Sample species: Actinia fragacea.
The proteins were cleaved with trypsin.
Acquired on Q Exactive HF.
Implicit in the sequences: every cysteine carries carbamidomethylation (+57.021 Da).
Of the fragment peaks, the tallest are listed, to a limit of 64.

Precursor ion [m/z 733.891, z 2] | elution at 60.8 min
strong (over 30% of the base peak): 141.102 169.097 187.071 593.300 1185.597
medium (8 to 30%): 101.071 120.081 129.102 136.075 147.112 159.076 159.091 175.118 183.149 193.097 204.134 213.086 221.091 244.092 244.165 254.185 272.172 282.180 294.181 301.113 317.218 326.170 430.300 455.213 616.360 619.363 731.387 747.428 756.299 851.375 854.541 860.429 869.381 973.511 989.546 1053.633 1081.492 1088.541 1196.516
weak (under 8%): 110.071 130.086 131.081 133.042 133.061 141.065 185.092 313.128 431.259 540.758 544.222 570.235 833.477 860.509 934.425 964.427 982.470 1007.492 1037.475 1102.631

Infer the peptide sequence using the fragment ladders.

Precursor neutral mass is 1465.767 Da (m/z 733.891, charge state 2+).

y ladder, read from the C-terminal end, beginning with water plus a proton (19.018):
y1 147.112: +128.094 = K
y2 204.134: +57.022 = G
y3 317.218: +113.084 = L/I
y4 430.300: +113.082 = L/I
y? 616.360: +186.060 = a mass that would fit W, or A + D, or E + G
y? 731.387: +115.027 = D
y? 860.429: +129.042 = E
y? 973.511: +113.082 = L/I
y? 1088.541: +115.030 = D
y? 1185.597: +97.056 = P
Between the last y ion and the whole peptide (MH+): 281.18 = a stretch that the mass alone does not identify

b ladder, read from the N-terminal end, beginning with a proton (1.007):
b2 169.097: +168.090 = a mass that would fit A + P
b3 282.180: +113.083 = L/I
b? 1037.475: +755.295 = a stretch that the mass alone does not identify

Reading, N- to C-terminus: [168.090]LPDLED[186.060]LLGK (unresolved stretches are given as masses). Leu and Ile weigh the same, so both are written L.

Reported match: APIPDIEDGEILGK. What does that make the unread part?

168.090: AP, 168.090 by calculation
186.060: GE, 186.064 by calculation
Calculated mass 1465.766 Da; observed 1465.767 Da.

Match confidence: 99%
Assigned peaks: 129.102 [y1-18]; 130.086 [y1-17]; 141.102 [a2]; 147.112 [y1]; 159.076 [internal-GE-28]; 169.097 [b2]; 185.092 [internal-PD-28]; 187.071 [internal-GE]; 204.134 [y2]; 213.086 [internal-PD]; 254.185 [a3]; 282.180 [b3]; 317.218 [y3]; 326.170 [internal-IPD]; 430.300 [y4]; 455.213 [internal-PDIE]; 570.235 [internal-PDIED]; 593.300 [y11^2]; 616.360 [y6]; 731.387 [y7]; 860.429 [y8]; 973.511 [y9]; 1037.475 [b10]; 1088.541 [y10]; 1185.597 [y11]